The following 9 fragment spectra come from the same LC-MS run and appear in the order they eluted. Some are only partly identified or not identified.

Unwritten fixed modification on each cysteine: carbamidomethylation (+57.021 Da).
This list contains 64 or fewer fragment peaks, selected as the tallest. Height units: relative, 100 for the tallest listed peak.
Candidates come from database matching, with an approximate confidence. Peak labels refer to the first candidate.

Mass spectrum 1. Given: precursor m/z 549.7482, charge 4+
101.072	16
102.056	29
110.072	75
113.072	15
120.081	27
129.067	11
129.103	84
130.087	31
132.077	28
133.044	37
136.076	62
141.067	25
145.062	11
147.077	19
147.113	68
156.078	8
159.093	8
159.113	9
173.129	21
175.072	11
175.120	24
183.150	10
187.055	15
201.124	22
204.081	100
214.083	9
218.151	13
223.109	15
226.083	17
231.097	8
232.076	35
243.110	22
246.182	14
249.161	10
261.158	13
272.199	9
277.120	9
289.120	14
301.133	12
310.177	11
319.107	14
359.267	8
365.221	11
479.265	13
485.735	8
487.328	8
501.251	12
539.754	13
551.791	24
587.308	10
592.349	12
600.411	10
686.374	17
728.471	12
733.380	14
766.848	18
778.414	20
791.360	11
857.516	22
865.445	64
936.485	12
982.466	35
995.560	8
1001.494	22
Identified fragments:
- y1, 147.113
- y2, 310.177
- y8, 982.466
- y12^2, 766.848
- b2, 175.072
- y1-H2O, 129.103
- y1-NH3, 130.087
- a2, 147.077
- H immonium, 110.072
- Y immonium, 136.076
Best match: SSSGSSGISYYHPYTSSHYK isolated at M+1, probability 80%

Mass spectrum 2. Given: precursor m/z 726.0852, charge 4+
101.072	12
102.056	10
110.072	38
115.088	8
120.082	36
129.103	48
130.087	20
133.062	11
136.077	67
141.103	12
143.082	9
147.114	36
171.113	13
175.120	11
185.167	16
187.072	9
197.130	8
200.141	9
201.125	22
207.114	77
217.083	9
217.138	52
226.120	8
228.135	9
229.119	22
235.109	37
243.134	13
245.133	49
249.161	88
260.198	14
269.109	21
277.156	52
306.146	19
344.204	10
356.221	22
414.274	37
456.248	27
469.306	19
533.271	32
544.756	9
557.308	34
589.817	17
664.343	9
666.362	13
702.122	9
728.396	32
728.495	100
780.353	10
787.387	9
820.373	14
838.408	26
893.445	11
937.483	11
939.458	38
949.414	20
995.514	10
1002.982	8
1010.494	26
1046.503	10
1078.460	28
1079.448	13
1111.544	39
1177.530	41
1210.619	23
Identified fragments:
- y1, 147.114
- y5, 664.343
- y16^2, 1002.982
- y17^2, 1046.503
- b2, 235.109
- b3, 306.146
- y1-H2O, 129.103
- y1-NH3, 130.087
- a2, 207.114
- Q immonium, 101.072
- E immonium, 102.056
- H immonium, 110.072
- F immonium, 120.082
Best match: SFAADTSESPQQHLEDENLHFNQQK isolated at M+1, probability 85%
Bonds covered: 6 of 24
Taxon: Candida albicans
Order not shown by the fragments: S1-F2, A4-E8, P10-H20, F21-Q24

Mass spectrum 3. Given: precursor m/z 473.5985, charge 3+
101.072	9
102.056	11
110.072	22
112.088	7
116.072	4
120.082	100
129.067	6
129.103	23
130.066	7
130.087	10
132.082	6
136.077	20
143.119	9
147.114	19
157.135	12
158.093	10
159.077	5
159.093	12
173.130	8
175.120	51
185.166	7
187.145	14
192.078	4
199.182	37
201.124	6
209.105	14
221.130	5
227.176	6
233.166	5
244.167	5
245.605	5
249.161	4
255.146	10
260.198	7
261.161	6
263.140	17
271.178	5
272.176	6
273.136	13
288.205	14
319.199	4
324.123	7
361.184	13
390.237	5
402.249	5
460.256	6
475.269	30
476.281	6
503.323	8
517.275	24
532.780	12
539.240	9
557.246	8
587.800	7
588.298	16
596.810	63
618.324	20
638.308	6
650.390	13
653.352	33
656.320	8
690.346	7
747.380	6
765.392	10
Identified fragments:
- y1, 175.120
- y3, 402.249
- y10^2, 532.780
- y11^2, 596.810
- y12^2, 653.352
- b2, 227.176
- y1-NH3, 158.093
- y11-H2O^2, 587.800
- y11-NH3^2, 588.298
- a2, 199.182
- Q immonium, 101.072
- R-NH3 immonium, 112.088
Best match: IIQDAAIGNVLNR + a sodium ion in place of a proton (+21.982 Da) (site open), probability 30%

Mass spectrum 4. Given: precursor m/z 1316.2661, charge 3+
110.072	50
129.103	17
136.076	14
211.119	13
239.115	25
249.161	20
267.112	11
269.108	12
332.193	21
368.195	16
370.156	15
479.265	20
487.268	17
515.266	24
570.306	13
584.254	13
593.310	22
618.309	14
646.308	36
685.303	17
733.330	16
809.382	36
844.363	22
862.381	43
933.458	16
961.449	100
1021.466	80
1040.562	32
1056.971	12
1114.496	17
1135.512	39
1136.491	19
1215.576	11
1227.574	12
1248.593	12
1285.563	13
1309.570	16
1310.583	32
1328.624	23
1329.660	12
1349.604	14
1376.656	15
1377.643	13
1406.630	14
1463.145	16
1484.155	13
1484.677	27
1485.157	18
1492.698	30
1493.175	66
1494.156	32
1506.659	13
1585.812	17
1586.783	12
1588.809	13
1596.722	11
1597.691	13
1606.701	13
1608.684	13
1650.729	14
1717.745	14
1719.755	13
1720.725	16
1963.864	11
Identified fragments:
- y3, 332.193
- y4, 479.265
- y5, 593.310
- y7, 809.382
- y9, 1021.466
- y10, 1135.512
- y11, 1248.593
- y12, 1376.656
- y14, 1606.701
- y15, 1720.725
- y22^2, 1309.570
- y26^2, 1493.175
- y29^2, 1650.729
- b4, 515.266
- b5, 646.308
- b6, 733.330
- b7, 862.381
- b8, 961.449
- b12, 1328.624
- b18^2, 1056.971
- b22^2, 1285.563
- b23^2, 1349.604
- b25^2, 1463.145
- y1-H2O, 129.103
- y26-H2O^2, 1484.155
- b7-H2O, 844.363
- a2, 249.161
- a4, 487.268
- a5, 618.309
- a8, 933.458
- int. TH-CO, 211.119
- int. TH, 239.115
- int. EH, 267.112
- int. HM, 269.108
- int. PGVN, 368.195
- int. THM, 370.156
- H immonium, 110.072
- Y immonium, 136.076
Best match: YLTHMSEVPGVNPYEHEEINN(deam)DQLNPDSENFNAK isolated at M+1, probability 55% or YLTHMSEVPGVNPYEHEEIN(deam)NDQLNPDSENFNAK isolated at M+1, probability 25% or YLTHMSEVPGVNPYEHEEINNDQ(deam)LNPDSENFNAK isolated at M+1, probability 10%
Taxon: Candida albicans

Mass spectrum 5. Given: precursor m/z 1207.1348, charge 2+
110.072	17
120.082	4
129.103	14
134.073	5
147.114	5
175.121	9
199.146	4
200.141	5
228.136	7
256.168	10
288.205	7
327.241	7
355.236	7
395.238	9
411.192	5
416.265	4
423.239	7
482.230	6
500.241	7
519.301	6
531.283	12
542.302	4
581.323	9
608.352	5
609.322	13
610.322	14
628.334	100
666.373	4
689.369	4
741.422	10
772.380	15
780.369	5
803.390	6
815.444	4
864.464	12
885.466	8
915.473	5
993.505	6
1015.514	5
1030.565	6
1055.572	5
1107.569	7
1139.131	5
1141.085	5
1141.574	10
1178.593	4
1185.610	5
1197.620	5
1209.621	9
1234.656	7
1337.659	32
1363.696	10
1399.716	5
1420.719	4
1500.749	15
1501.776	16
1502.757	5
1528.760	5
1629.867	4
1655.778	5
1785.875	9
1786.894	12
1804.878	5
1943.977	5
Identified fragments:
- y1, 175.121
- y3, 416.265
- y7, 864.464
- y8, 993.505
- y10, 1234.656
- y11, 1363.696
- y12, 1500.749
- y16, 1943.977
- y10-NH3^2, 609.322
- precursor-H2O^2, 1197.620
- H immonium, 110.072
Best match: ELIIDAEKHELQEGVYELQR isolated at M+1, probability 90%
Bonds covered: 8 of 19
Taxon: Candida albicans
Order not shown by the fragments: E1-I4, D5-K8, L11-Q12, G14-E17, L18-Q19

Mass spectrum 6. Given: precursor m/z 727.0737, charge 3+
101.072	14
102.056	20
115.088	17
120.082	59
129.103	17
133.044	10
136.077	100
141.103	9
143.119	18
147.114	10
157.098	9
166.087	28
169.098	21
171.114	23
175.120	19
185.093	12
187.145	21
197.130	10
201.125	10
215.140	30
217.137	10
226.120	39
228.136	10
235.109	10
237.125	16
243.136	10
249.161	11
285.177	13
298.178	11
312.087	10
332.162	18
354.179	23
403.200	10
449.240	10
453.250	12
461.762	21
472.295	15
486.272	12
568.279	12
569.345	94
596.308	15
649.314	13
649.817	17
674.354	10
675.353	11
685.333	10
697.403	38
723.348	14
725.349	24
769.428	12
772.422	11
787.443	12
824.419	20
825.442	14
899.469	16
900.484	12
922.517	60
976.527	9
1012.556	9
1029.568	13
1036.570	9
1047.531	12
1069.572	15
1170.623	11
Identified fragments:
- y1, 175.120
- y4, 472.295
- y5, 569.345
- y5^2, 285.177
- y6, 697.403
- y8, 922.517
- y8^2, 461.762
- y9, 1036.570
- b2, 185.093
- b3, 298.178
- b6, 674.354
- b7, 787.443
- b9, 1029.568
- y4-NH3^2, 228.136
- y8-NH3^2, 453.250
- b7-H2O, 769.428
- a2, 157.098
- int. PQQ, 354.179
- int. PIFQ, 486.272
- Q immonium, 101.072
- E immonium, 102.056
- F immonium, 120.082
- b6+i, 675.353
Best match: SPIFQTLLEINPQQPPSLR isolated at M+1, probability 99%
Bonds covered: 11 of 18
Taxon: Candida albicans
Order not shown by the fragments: S1-P2, F4-T6, L8-E9, P12-Q13, P16-L18

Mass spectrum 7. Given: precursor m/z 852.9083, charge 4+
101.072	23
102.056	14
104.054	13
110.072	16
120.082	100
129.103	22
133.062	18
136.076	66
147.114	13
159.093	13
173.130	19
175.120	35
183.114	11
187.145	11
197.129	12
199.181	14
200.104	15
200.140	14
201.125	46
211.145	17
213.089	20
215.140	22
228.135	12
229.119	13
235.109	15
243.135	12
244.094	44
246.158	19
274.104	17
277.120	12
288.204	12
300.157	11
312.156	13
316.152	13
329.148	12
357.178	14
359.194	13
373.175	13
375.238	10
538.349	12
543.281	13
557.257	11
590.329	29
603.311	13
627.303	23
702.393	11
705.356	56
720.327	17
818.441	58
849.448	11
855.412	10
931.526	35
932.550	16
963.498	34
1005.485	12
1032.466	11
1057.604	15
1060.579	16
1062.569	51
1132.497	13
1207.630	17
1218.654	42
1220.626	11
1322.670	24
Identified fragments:
- y1, 175.120
- y2, 288.204
- y4, 538.349
- b2, 244.094
- b3, 357.178
- Q immonium, 101.072
- E immonium, 102.056
- M immonium, 104.054
- H immonium, 110.072
- Y immonium, 136.076
Best match: DQIIYPHTYTEMLEMGYNDDYLYHILR isolated at M+2, probability 60%

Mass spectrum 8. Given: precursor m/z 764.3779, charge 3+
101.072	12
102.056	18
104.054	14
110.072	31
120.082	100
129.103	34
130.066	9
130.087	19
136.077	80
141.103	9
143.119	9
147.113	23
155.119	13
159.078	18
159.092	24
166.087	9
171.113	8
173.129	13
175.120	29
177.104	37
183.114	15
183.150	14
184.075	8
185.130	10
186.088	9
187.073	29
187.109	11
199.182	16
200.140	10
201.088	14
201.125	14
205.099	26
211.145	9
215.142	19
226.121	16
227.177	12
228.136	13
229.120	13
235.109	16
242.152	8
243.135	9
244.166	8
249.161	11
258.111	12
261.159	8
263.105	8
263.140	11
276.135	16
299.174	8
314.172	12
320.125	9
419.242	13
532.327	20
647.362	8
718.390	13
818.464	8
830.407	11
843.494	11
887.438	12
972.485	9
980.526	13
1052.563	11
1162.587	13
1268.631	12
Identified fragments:
- y1, 175.120
- y3, 419.242
- y4, 532.327
- y5, 647.362
- y10, 1162.587
- y15^2, 830.407
- b2, 205.099
- b3, 276.135
- a2, 177.104
- int. AEL, 314.172
- E immonium, 102.056
- M immonium, 104.054
- H immonium, 110.072
- F immonium, 120.082
Best match: GFAELIADSSHGMVDLDIPFR isolated at M+1, probability 85%
Bonds covered: 8 of 20
Taxon: Candida albicans
Order not shown by the fragments: G1-F2, E4-I6, A7-H11, G12-L16, P19-F20

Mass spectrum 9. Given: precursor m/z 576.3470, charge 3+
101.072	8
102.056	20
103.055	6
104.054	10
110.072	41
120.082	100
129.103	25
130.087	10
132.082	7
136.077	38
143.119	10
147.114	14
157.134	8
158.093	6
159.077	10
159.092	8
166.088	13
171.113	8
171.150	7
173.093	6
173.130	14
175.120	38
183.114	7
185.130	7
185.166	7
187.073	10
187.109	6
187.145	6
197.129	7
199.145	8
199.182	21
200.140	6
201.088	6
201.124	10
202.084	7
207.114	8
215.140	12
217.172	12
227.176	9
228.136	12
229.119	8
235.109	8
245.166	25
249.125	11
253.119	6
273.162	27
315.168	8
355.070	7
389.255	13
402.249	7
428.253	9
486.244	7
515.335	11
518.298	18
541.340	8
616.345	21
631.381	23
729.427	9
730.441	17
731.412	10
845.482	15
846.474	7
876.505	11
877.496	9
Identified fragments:
- y1, 175.120
- y3, 389.255
- y4, 518.298
- y5, 631.381
- y6, 730.441
- y7, 845.482
- b2, 227.176
- b4, 428.253
- b5, 541.340
- y1-NH3, 158.093
- a2, 199.182
- int. LSN, 315.168
- E immonium, 102.056
Best match: LLSNLLNLDVLETIR isolated at M+1, probability 99%
Bonds covered: 9 of 14
Taxon: Candida albicans
Order not shown by the fragments: S3-N4, L6-L8, T13-I14

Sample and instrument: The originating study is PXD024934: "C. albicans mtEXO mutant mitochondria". Source organism: Candida albicans. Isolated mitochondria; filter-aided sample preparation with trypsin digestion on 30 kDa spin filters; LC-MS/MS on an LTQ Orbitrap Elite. Experimental condition: material: isolated mitochondria; extract: FASP trypsin digest. Protein digestion was performed with trypsin. Setup: LTQ Orbitrap Elite, HCD.